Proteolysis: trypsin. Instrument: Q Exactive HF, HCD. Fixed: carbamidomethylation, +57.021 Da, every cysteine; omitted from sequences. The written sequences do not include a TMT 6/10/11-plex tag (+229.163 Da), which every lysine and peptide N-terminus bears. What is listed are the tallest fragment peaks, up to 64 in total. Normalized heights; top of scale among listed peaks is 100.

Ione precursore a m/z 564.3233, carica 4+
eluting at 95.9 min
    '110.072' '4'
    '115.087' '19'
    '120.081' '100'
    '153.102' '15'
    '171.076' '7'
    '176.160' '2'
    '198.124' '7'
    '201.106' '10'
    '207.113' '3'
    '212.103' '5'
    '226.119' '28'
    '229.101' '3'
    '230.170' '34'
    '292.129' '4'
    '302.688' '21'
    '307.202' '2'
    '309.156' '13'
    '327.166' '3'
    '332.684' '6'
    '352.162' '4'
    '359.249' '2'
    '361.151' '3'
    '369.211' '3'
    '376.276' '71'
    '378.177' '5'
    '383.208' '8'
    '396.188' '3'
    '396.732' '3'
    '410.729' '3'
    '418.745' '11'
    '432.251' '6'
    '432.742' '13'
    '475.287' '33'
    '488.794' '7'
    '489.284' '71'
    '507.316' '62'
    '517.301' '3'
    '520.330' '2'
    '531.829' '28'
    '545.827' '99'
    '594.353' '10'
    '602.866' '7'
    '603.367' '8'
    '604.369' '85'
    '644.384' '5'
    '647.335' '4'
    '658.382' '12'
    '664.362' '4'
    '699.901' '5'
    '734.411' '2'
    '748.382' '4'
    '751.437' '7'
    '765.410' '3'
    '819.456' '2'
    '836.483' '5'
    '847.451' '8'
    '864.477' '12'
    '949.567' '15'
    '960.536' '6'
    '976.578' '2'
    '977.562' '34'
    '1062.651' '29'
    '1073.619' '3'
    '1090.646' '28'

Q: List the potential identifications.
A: YRDTVLLPQTSFPMK, probability 99%

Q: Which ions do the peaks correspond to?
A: 120.081: immonium F | 198.124: internal PQ-CO | 201.106: internal PM-CO | 226.119: internal PQ | 229.101: internal PM | 230.170: whole tag | 302.688: y3++ | 309.156: internal PQT-H2O | 327.166: internal PQT | 332.684: b3++ | 359.249: y1-NH3 | 376.276: y1 | 383.208: b4++ | 410.729: y5-H2O++ | 432.742: b5++ | 489.284: b6++ | 507.316: y2 | 545.827: b7++ | 594.353: b8++ | 604.369: y3 | 647.335: b3-NH3 | 658.382: b9++ | 664.362: b3 | 699.901: b10-H2O++ | 734.411: y4-NH3 | 748.382: b4-NH3 | 751.437: y4 | 765.410: b4 | 836.483: a5 | 847.451: b5-NH3 | 864.477: b5 | 949.567: a6 | 960.536: b6-NH3 | 977.562: b6 | 1062.651: a7 | 1073.619: b7-NH3 | 1090.646: b7

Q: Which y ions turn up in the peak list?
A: y1, y2, y3 and y4.